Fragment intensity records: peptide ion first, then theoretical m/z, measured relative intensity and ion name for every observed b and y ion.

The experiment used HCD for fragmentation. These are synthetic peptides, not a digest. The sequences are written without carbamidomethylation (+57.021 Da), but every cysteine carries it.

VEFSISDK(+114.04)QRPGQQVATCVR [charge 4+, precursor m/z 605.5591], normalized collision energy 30
<pre>
    175.119=7 = y1
    229.118=50 = b2
    268.136=2 = y4++
    274.187=2 = y2
    303.655=1 = y5++
    376.187=3 = b3
    434.218=9 = y3
    463.219=5 = b4
    529.602=1 = b13+++
    535.266=33 = y4
    547.958=2 = y13+++
    558.285=9 = y10++
    572.288=3 = b14+++
    576.303=3 = b5
    586.301=4 = y14+++
    605.311=30 = b15+++
    606.303=100 = y5
    615.311=12 = y15+++
    636.336=11 = y11++
    653.006=10 = y16+++
    663.335=2 = b6
    682.017=8 = y17+++
    700.365=19 = y12++
    701.360=6 = b11++
    705.371=22 = y6
    729.870=9 = b12++
    731.039=22 = y18+++
    774.054=3 = y19+++
    793.900=8 = b13++
    821.434=14 = y13++
    833.430=6 = y7
    857.929=9 = b14++
    878.947=16 = y14++
    922.463=63 = y15++
    979.005=10 = y16++
    1022.521=8 = y17++
    1115.563=3 = y10
</pre>

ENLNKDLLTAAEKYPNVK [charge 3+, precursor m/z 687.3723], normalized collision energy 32
<pre>
    147.113=33 = y1
    244.093=42 = b2
    246.181=16 = y2
    357.177=8 = b3
    357.674=2 = b6++
    360.224=8 = y3
    374.721=12 = y6++
    414.217=2 = b7++
    439.243=8 = y7++
    457.277=100 = y4
    470.759=2 = b8++
    474.761=17 = y8++
    510.280=21 = y9++
    521.282=5 = b9++
    560.803=22 = y10++
    617.346=10 = y11++
    620.340=63 = y5
    673.888=5 = y12++
    714.342=18 = b6
    731.401=22 = y13++
    748.435=40 = y6
    795.448=17 = y14++
    802.420=12 = b14++
    827.426=29 = b7
    852.470=22 = y15++
    877.478=33 = y7
    907.968=5 = b16++
    909.012=12 = y16++
    940.510=12 = b8
    948.515=42 = y8
    957.502=3 = b17++
    966.033=2 = y17++
    1019.552=26 = y9
    1041.557=3 = b9
    1120.600=28 = y10
    1183.632=3 = b11
    1233.684=5 = y11
    1312.674=4 = b12
    1346.768=2 = y12
    1461.795=2 = y13
</pre>

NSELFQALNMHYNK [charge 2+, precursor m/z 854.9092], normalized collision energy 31
<pre>
    147.113=15 = y1
    202.082=77 = b2
    261.156=29 = y2
    331.125=100 = b3
    424.219=17 = y3
    444.209=35 = b4
    561.278=36 = y4
    591.277=6 = b5
    633.308=7 = y10++
    692.318=8 = y5
    719.336=6 = b6
    790.373=4 = b7
    806.361=23 = y6
    919.445=31 = y7
    990.483=42 = y8
    1118.541=33 = y9
    1265.609=42 = y10
    1378.694=12 = y11
</pre>